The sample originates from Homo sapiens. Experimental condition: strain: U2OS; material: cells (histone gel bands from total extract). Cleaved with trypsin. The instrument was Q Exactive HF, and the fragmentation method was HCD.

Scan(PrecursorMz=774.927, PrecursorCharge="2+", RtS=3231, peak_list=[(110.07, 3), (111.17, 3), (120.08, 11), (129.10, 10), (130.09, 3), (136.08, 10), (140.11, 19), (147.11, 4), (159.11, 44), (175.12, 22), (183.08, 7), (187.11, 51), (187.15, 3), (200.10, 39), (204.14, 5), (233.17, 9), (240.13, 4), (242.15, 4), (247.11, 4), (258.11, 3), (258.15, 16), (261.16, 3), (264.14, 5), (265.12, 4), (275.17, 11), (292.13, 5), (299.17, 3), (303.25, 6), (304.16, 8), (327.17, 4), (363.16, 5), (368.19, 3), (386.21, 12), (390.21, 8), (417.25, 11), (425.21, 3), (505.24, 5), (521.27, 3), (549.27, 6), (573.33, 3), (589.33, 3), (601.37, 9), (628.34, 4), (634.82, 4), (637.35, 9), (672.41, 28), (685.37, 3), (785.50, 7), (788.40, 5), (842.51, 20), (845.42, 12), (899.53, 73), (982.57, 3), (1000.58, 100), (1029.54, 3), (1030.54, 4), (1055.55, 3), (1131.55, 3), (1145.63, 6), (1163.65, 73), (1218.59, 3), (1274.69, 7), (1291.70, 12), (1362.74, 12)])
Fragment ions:
* 175.12 = y1 +R
* 304.16 = y2 +E
* 417.25 = y3 +L
* 601.37 = y4 +K[Propionyl]
* 672.41 = y5 +A
* 785.50 = y6 +I
* 842.51 = y7 +G
* 899.53 = y8 +G
* 1000.58 = y9 +T
* 1163.65 = y10 +Y
* 1291.70 = y11 +Q
* 1362.74 = y12 +A
* 187.11 = b2 +SV
* 258.15 = b3 +A
* 386.21 = b4 +Q
* 549.27 = b5 +Y
* 982.57 = y9-H2O
* 1145.63 = y10-H2O
* 573.33 = y10-H2O(2+)
* 1274.69 = y11-NH3
* 637.35 = y11-H2O(2+)
* 240.13 = b3-H2O
* 368.19 = b4-H2O
* 159.11 = a2
* 521.27 = a5
* 200.10 = internal AQ
* 242.15 = internal GIA
* 247.11 = internal YT-H2O
* 264.14 = internal QY-CO
* 265.12 = internal YT
* 292.13 = internal QY
* 299.17 = internal VAQ
* 136.08 = Y immonium
Peptide: SVAQYTGGIAK[Propionyl]LER
Confidence in the match: strong
Could also be: -
Theoretical neutral mass: 1547.8308 Da | Cleavages seen: 12 of 13 | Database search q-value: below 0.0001 | Measured neutral mass: 1547.839 Da | Residues whose order the peaks leave open: S1-V2